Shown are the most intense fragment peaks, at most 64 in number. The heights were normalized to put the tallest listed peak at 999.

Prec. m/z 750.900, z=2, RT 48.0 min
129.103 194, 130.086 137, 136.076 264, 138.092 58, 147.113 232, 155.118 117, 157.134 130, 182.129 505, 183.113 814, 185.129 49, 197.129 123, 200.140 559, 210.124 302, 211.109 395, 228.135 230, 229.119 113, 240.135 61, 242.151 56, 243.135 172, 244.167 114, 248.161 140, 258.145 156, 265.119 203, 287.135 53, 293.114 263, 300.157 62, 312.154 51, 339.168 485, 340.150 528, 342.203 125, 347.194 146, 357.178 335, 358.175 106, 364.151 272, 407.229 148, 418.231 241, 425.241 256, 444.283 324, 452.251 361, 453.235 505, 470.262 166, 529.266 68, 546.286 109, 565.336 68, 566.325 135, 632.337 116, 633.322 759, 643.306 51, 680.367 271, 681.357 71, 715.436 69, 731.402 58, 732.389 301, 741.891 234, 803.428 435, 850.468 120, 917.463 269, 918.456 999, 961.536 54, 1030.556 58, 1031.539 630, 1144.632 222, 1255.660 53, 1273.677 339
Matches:
1. QVELLDAVSQAAQ[Deamidated]K (confidence 0.99)
Calculated mass: 1499.7831 Da; Bonds covered: 11 of 13; Protein match: Amyloid-beta A4 precursor protein-binding family B member 3 (APBB3, O95704); Protein positions: 277-290; Organism: Homo sapiens; Neutral mass: 1499.785 Da; Order not shown by the fragments: Q1-V2, A12-Q13
Marked peaks:
129.103 194 <y1-H2O>, 130.086 137 <y1-NH3>, 136.076 264 <?>, 138.092 58 <?>, 147.113 232 <y1>, 155.118 117 <?>, 157.134 130 <?>, 182.129 505 <?>, 183.113 814 <?>, 185.129 49 <?>, 197.129 123 <?>, 200.140 559 <a2>, 210.124 302 <b2-H2O>, 211.109 395 <b2-NH3>, 228.135 230 <b2>, 229.119 113 <internal VE>, 240.135 61 <?>, 242.151 56 <?>, 243.135 172 <internal EL>, 244.167 114 <?>, 248.161 140 <?>, 258.145 156 <y2-H2O>, 265.119 203 <?>, 287.135 53 <internal SQA>, 293.114 263 <?>, 300.157 62 <internal LDA>, 312.154 51 <?>, 339.168 485 <b3-H2O>, 340.150 528 <b3-NH3>, 342.203 125 <internal VEL>, 347.194 146 <y3>, 357.178 335 <b3>, 358.175 106 <internal SQAA>, 364.151 272 <?>, 407.229 148 <?>, 418.231 241 <y4>, 425.241 256 <?>, 444.283 324 <?>, 452.251 361 <b4-H2O>, 453.235 505 <b4-NH3>, 470.262 166 <b4>, 529.266 68 <y5-NH3>, 546.286 109 <y5>, 565.336 68 <b5-H2O>, 566.325 135 <b5-NH3>, 632.337 116 <?>, 633.322 759 <y6>, 643.306 51 <?>, 680.367 271 <b6-H2O>, 681.357 71 <?>, 715.436 69 <?>, 731.402 58 <?>, 732.389 301 <y7>, 741.891 234 <parent-H2O 2+>, 803.428 435 <y8>, 850.468 120 <b8-H2O>, 917.463 269 <?>, 918.456 999 <y9>, 961.536 54 <?>, 1030.556 58 <?>, 1031.539 630 <y10>, 1144.632 222 <y11>, 1255.660 53 <y12-H2O>, 1273.677 339 <y12>

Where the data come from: The sample derives from Homo sapiens. The digesting enzyme was trypsin. Peptide fragmentation: HCD.